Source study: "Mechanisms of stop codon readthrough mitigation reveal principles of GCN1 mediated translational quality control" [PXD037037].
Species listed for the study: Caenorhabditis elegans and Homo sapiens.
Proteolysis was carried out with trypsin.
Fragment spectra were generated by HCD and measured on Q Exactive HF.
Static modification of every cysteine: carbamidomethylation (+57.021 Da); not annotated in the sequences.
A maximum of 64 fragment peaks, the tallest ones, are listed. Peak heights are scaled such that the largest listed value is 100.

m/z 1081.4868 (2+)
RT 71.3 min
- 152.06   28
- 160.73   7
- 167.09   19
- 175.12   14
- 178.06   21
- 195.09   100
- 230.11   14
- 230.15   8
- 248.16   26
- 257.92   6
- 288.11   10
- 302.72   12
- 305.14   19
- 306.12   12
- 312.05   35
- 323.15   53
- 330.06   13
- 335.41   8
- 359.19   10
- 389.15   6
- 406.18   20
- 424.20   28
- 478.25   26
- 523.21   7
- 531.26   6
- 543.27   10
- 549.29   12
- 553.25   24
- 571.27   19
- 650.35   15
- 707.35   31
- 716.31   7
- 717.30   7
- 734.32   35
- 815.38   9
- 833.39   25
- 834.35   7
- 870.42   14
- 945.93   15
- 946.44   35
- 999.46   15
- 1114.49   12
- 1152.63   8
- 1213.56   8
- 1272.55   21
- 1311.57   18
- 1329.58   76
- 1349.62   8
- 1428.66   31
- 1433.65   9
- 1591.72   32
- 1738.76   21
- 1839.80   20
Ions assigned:
a2	167.09
b2	195.09
int QT	230.11
y2-H2O	230.15
y2	248.16
b3-H2O	305.14
b3-NH3	306.12
b3	323.15
y3-H2O	359.19
b4-H2O	406.18
b4	424.20
y4	478.25
a5	543.27
y5	549.29
b5-H2O	553.25
b5	571.27
y6	650.35
y7	707.35
b6-H2O	716.31
b6-NH3	717.30
b6	734.32
b7-H2O	815.38
b7	833.39
b16-NH3++	834.35
y8	870.42
y9	999.46
y10	1114.49
y12	1272.55
y13-H2O	1311.57
y13	1329.58
y14	1428.66
y15	1591.72
y16	1738.76
y17	1839.80
Best candidate: GHQTFYVGGTDEYGTATETK
Estimated confidence: confident
Formula: C94H136N24O35; Matched intensity: 76%; Backbone bonds with an ion: 15 of 19; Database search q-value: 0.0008; Neutral mass: 2160.959 Da; Stretches of unproven order: G1-H2, G9-T10, T17-E18, T19-K20